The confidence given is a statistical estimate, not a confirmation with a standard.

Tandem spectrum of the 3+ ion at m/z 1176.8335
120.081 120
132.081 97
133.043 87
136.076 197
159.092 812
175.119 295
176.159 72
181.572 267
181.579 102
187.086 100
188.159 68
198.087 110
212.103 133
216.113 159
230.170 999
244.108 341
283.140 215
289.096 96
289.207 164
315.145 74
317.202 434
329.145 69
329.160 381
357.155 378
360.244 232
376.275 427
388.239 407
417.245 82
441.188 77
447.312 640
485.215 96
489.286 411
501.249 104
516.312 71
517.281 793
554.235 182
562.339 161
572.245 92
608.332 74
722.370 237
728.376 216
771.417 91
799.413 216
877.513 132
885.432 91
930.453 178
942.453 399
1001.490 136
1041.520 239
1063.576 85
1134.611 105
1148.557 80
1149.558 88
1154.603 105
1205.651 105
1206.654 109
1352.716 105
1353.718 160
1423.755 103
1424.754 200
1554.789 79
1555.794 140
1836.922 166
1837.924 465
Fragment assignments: 133.04 [immonium C(cam)]; 136.08 [immonium Y]; 159.09 [immonium W]; 230.17 [tag ion]; 329.15 [int VDN]; 329.16 [a3]; 357.16 [b3]; 376.28 [y1]; 447.31 [y2]; 485.22 [b4]; 554.24 [b5-H2O]; 562.34 [y3]; 572.25 [b5]; 722.37 [y4]; 885.43 [y5]; 942.45 [y6]; 1041.52 [y7]; 1154.60 [y8]
Best hit: (+42.01)-AGWQSYVDNLM(+15.99)C(+57.02)DGC(+57.02)C(+57.02)QEAAIVGYC(+57.02)DAK(+229.16)
Assignment confidence: good
Share of listed intensity explained: 41%; Cleavages seen: 11 of 27; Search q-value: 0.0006; Source protein: Profilin-2 (Pfn2, Q9JJV2); Location: 2-29; Species: Mus musculus; Neutral mass: 3527.479 Da; Residues the ladder does not order: A1-W3, Y6-A20
Probably mixed in: (+229.16)-SAEPNAMAFAAGETFLVLER/2 at m/z 1177.11, with 175.12 [y1]; 388.24 [b2]; 417.25 [y3]; 516.31 [y4]; 517.28 [b3]; 728.38 [b5]; 799.41 [b6]; 877.51 [y7]; 930.45 [b7]; 1001.49 [b8]; 1063.58 [y9]; 1134.61 [y10]; 1148.56 [b9]; 1205.65 [y11]; 1352.72 [y12]; 1423.76 [y13]; 1554.79 [y14]; 1836.92 [y17]

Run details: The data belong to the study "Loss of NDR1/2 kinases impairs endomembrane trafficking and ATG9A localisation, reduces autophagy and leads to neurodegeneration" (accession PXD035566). Source organism: Mus musculus. The sample: strain: C57BL/6J background; material: hippocampus; time: postnatal day 20; extract: total proteome (phospho-enrichment flow-through), high-pH reversed-phase fraction; tmt mix: 5 control and 5 Ndr1/2 double knockout hippocampi; fraction: high-pH fraction 4. Proteins were cut into peptides with trypsin. The instrument in this experiment was Orbitrap Eclipse; ions were fragmented by HCD.